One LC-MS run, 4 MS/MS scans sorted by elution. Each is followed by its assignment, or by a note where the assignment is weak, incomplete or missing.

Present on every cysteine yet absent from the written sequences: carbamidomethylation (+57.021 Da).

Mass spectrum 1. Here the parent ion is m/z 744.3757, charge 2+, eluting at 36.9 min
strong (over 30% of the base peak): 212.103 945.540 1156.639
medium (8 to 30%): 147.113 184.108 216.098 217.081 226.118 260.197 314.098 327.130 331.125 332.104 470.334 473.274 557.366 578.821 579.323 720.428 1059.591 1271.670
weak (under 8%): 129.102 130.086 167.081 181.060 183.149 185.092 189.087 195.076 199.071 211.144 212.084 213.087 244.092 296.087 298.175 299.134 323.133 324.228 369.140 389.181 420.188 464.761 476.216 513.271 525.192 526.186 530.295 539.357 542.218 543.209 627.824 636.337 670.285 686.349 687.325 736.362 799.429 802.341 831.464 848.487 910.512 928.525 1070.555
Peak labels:
  147.113 y1 +K
  260.197 y2 +I
  470.334 y4 +PI
  557.366 y5 +S
  720.428 y6 +Y
  848.487 y7 +Q
  945.540 y8 +P
  473.274 y8++
  1059.591 y9 +N
  530.295 y9++
  1156.639 y10 +P
  578.821 y10++
  1271.670 y11 +D
  636.337 y11++
  216.098 b2 +SQ
  331.125 b3 +D
  542.218 b5 +PN
  129.102 y1-H2O
  130.086 y1-NH3
  539.357 y5-H2O
  831.464 y7-NH3
  464.761 y8-NH3++
  627.824 y11-NH3++
  199.071 b2-NH3
  314.098 b3-NH3
  525.192 b5-NH3
  167.081 int(SP-H2O)
  183.149 int(PI-CO)
  184.108 int(PN-CO)
  185.092 int(SP)
  211.144 int(PI)
  212.103 int(PN)
  213.087 int(DP)
  226.118 int(PQ)
  244.092 int(QD)
  298.175 int(SPI)
  324.228 int(PII)
  327.130 int(DPN)
  389.181 int(PQY)
  476.216 int(PQYS)
  686.349 int(PQYSPI)
  579.323 y10++ iso1
Top candidate: SQDPNPQYSPIIK as its M+1 isotope (55%); else SQ(deam)DPNPQYSPIIK (35%)
Deamidation and a 13C precursor both add about 1 Da.

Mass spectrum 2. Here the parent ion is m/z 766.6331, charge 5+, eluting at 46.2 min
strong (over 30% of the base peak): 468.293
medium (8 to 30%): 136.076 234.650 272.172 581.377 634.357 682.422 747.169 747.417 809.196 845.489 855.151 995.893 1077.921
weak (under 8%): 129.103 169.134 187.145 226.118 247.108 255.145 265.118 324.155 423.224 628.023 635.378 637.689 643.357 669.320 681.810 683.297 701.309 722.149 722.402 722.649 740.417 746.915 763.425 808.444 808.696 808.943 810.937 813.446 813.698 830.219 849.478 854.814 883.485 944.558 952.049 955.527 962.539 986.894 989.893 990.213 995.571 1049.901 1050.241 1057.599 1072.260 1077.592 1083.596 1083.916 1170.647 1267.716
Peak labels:
  272.172 y2 +PR
  468.293 y4 +PV
  234.650 y4++
  581.377 y5 +I
  682.422 y6 +T
  845.489 y7 +Y
  944.558 y8 +V
  1170.647 y10 +PE
  1267.716 y11 +P
  634.357 y11++
  701.309 b7
  810.937 b15++
  643.357 b18+++ +PPI
  854.814 b24+++
  962.539 b27+++ +PPE
  1049.901 b29+++ +VY
  1083.596 b30+++ +T
  255.145 y2-NH3
  683.297 b7-H2O
  955.527 b18-H2O++
  226.118 int(PQ)
  247.108 int(YT-H2O)
  265.118 int(YT)
  324.155 int(PPE)
  423.224 int(PPEV)
  136.076 Y immonium
  855.151 b24+++ iso1
  1050.241 b29+++ iso1
Top candidate: EGAGEKEPSQLLRPKPPIPAKPQLPPEVYTIPVPR (90%)
Chemical formula: C176H286N46O49 | Matched intensity: 59% | Order not shown by the fragments: E1-E7, P8-K15, P16-I18, P19-L24, P26-E27, P32-V33, P34-R35

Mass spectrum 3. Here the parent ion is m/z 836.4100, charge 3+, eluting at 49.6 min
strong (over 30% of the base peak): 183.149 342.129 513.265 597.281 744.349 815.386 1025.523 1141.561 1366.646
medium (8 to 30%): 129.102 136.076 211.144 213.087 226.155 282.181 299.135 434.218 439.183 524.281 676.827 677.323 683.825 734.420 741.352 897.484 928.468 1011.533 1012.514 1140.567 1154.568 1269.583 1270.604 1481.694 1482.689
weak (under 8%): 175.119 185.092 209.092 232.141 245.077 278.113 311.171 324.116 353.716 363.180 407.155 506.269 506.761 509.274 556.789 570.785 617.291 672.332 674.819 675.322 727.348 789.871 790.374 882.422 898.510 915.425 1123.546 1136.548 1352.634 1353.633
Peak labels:
  175.119 y1 +R
  232.141 y2 +G
  363.180 y3 +M
  434.218 y4 +A
  597.281 y5 +Y
  744.349 y6 +F
  815.386 y7 +A
  928.468 y8 +I
  1025.523 y9 +P
  513.265 y9++
  1154.568 y10 +E
  1269.583 y11 +D
  1366.646 y12 +P
  683.825 y12++
  226.155 b2 +PK
  524.281 b5 +PSN
  311.171 b6++ +P
  734.420 b7 +I
  897.484 b8 +Y
  1011.533 b9 +N
  506.269 b9++
  1140.567 b10 +E
  570.785 b10++
  1352.634 b12 +PD
  676.827 b12++
  1481.694 b13 +E
  741.352 b13++
  789.871 b14++ +P
  1136.548 y10-H2O
  674.819 y12-H2O++
  1123.546 b10-NH3
  183.149 int(PI-CO)
  185.092 int(PS)
  211.144 int(PI)
  213.087 int(PD)
  245.077 int(DE)
  278.113 int(YN)
  282.181 int(PIA)
  299.135 int(PSN)
  324.116 int(EPD-H2O)
  342.129 int(EPD)
  407.155 int(YNE)
  439.183 int(PDEP)
  509.274 int(PSNPI)
  617.291 int(PIYNE)
  672.332 int(PSNPIY)
  136.076 Y immonium
  675.322 y12-H2O++ iso1
  677.323 b12++ iso1
  790.374 b14++ iso1
  1141.561 b10 iso1
  1353.633 b12 iso1
  1482.689 b13 iso1
Top candidate: PKPSNPIYNEPDEPIAFYAMGR as its M+1 isotope (90%)
Chemical formula: C114H168N28O34S | Matched intensity: 93% | Order not shown by the fragments: P1-K2, P3-N5

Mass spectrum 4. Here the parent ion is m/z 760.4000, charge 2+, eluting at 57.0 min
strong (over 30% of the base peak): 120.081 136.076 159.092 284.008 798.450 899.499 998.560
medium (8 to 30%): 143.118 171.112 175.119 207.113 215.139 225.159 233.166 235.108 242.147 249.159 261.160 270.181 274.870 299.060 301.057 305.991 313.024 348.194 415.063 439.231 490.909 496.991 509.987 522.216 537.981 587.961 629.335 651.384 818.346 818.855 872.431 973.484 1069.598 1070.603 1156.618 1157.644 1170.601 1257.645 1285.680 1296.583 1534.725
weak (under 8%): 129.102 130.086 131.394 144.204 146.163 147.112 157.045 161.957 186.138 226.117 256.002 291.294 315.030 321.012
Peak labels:
  175.119 y1 +R
  439.231 y3 +TY
  651.384 y5 +VL
  798.450 y6 +F
  899.499 y7 +T
  998.560 y8 +V
  1069.598 y9 +A
  1156.618 y10 +S
  1285.680 y11 +E
  235.108 b2 +FS
  522.216 b5 +ESA
  207.113 a2
  143.118 int(AV-CO)
  171.112 int(AV)
  215.139 int(LT)
  348.194 int(VTF)
  120.081 F immonium
  136.076 Y immonium
  1070.603 y9 iso1
Top candidate: FSESAVTFVLTYR (90%)
Chemical formula: C71H106N16O21 | Matched intensity: 51% | Order not shown by the fragments: F1-S2, V9-L10, T11-Y12

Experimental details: Organism: Homo sapiens. Proteolysis was carried out with trypsin. Fragmentation used: HCD.